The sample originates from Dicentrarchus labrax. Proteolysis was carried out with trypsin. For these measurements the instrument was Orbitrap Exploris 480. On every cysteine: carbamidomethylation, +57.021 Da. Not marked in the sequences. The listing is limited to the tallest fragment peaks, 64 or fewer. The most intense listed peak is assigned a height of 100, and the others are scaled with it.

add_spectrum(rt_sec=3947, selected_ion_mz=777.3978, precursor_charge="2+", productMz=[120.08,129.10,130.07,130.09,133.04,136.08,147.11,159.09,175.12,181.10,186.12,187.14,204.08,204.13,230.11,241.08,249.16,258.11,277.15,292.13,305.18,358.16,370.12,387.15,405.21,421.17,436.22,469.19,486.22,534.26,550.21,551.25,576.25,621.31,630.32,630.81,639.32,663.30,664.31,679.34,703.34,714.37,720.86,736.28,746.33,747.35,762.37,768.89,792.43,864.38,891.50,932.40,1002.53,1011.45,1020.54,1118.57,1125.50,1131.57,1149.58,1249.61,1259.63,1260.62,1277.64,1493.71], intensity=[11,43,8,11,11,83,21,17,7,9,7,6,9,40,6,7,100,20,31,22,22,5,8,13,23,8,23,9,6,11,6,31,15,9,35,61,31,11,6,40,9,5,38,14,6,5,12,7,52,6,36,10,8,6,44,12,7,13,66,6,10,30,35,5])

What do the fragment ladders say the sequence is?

At charge 2+, a precursor m/z of 777.3978 gives a neutral mass of 1552.781 Da.

Stepping through the y ions from the C-terminus, beginning from water plus a proton (19.018):
y1 147.11: +128.09 = K
y2 204.13: +57.02 = G
y3 305.18: +101.05 = T
y4 436.22: +131.04 = M
y5 551.25: +115.03 = D
y6 679.34: +128.09 = K
y7 792.43: +113.09 = L/I
y8 891.50: +99.07 = V
y9 1020.54: +129.04 = E
y10 1149.58: +129.04 = E
y11 1277.64: +128.06 = Q
MH+ minus the last y ion: 276.15 = a mass that would fit L/I + Y

Series: b; read from: N-terminus; start: a proton (1.007):
b2 277.15: +276.14 = a mass that would fit L/I + Y
b3 405.21: +128.06 = Q
b4 534.26: +129.05 = E
b5 663.30: +129.04 = E
b6 762.37: +99.07 = V
b(n) 1118.57: +356.20 = residues left unassigned
b(n) 1249.61: +131.04 = M
Step from the final b ion to the whole peptide (MH+ - H2O): 286.17 = residues left unassigned

Putting the steps together: (276.14 Da)QEEVLKDMTGK. This is not a full sequence. Each L may be isoleucine.

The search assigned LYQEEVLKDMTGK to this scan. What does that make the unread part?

LY weighs 276.147, for the gap of 276.14.
Its calculated mass is 1552.781 Da, and the precursor gives 1552.781.

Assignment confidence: secure
What each peak is: 129.10 [y_1-H2O]; 130.09 [y_1-NH3]; 136.08 [imm. Y]; 147.11 [y_1]; 186.12 [y_2-H2O]; 204.13 [y_2]; 230.11 [QE-CO internal]; 249.16 [a_2]; 258.11 [QE internal]; 277.15 [b_2]; 292.13 [YQ internal]; 305.18 [y_3]; 358.16 [EEV internal]; 387.15 [QEE internal]; 405.21 [b_3]; 421.17 [YQE internal]; 436.22 [y_4]; 486.22 [QEEV internal]; 534.26 [b_4]; 550.21 [YQEE internal]; 551.25 [y_5]; 630.32 [y_11-H2O^2+]; 630.81 [y_11-NH3^2+]; 639.32 [y_11^2+]; 663.30 [b_5]; 679.34 [y_6]; 720.86 [y_12^2+]; 762.37 [b_6]; 768.89 [parent-NH3^2+]; 792.43 [y_7]; 891.50 [y_8]; 1002.53 [y_9-H2O]; 1020.54 [y_9]; 1118.57 [b_9]; 1131.57 [y_10-H2O]; 1149.58 [y_10]; 1249.61 [b_10]; 1259.63 [y_11-H2O]; 1260.62 [y_11-NH3]; 1277.64 [y_11]